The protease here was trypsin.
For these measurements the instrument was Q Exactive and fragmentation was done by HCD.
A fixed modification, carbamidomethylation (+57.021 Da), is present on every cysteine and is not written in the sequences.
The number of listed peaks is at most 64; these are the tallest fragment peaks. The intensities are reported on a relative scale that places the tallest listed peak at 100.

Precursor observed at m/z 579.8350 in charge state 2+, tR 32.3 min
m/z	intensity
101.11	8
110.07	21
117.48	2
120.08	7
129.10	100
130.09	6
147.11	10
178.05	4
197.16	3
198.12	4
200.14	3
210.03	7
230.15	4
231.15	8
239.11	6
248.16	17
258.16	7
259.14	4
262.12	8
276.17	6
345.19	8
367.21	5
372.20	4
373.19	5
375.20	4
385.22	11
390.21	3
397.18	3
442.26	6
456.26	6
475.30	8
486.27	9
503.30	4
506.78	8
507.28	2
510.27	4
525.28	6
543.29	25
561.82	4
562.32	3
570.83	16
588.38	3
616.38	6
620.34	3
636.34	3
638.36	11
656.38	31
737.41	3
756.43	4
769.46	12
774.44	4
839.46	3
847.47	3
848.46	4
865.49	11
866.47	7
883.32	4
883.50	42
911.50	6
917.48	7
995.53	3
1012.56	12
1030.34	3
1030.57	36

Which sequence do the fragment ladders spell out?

Neutral precursor mass: 1157.655 Da, from m/z 579.8350 at charge 2+.

y series, read from the C-terminus, beginning at water plus a proton (19.018):
y1 147.11: +128.09 = K
y2 248.16: +101.05 = T
y3 385.22: +137.06 = H
y4 486.27: +101.05 = T
y5 543.29: +57.02 = G
y6 656.38: +113.09 = L/I
y7 769.46: +113.08 = L/I
y8 883.50: +114.04 = N
y9 1030.57: +147.07 = F
What is left from the last y ion to MH+: 128.09 = K

b series, N-terminal residue first, counted from a proton (1.007):
b2 276.17: +275.16 = possibly F + K
b3 390.21: +114.04 = N
b4 503.30: +113.09 = L/I
b5 616.38: +113.08 = L/I
b7 774.44: +158.06 = possibly A + S, or G + T
b8 911.50: +137.06 = H
b9 1012.56: +101.06 = T
Between the last b ion and the whole peptide (MH+ - H2O): 128.09 = K

Calculated mass 1157.656 Da; matched peptide KFNILGTHTK. The masses do not tell L from I, so that choice is not read from the ladders.

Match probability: 0.99
Matched peaks: 101.11 = a1, 110.07 = H immonium, 120.08 = F immonium, 129.10 = y1-H2O, 130.09 = y1-NH3, 147.11 = y1, 230.15 = y2-H2O, 239.11 = internal-TH, 248.16 = y2, 258.16 = b2-H2O, 259.14 = b2-NH3, 262.12 = internal-FN, 276.17 = b2, 367.21 = y3-H2O, 372.20 = b3-H2O, 373.19 = b3-NH3, 375.20 = internal-FNI, 385.22 = y3, 390.21 = b3, 397.18 = internal-GTHT, 442.26 = y8(2+), 456.26 = b8(2+), 475.30 = a4, 486.27 = y4, 503.30 = b4, 506.78 = b9(2+), 507.28 = y9-NH3(2+), 525.28 = y5-H2O, 543.29 = y5, 570.83 = precursor-H2O(2+), 616.38 = b5, 638.36 = y6-H2O, 656.38 = y6, 756.43 = b7-H2O, 769.46 = y7, 774.44 = b7, 865.49 = y8-H2O, 866.47 = y8-NH3, 883.50 = y8, 911.50 = b8, 995.53 = b9-NH3, 1012.56 = b9, 1030.57 = y9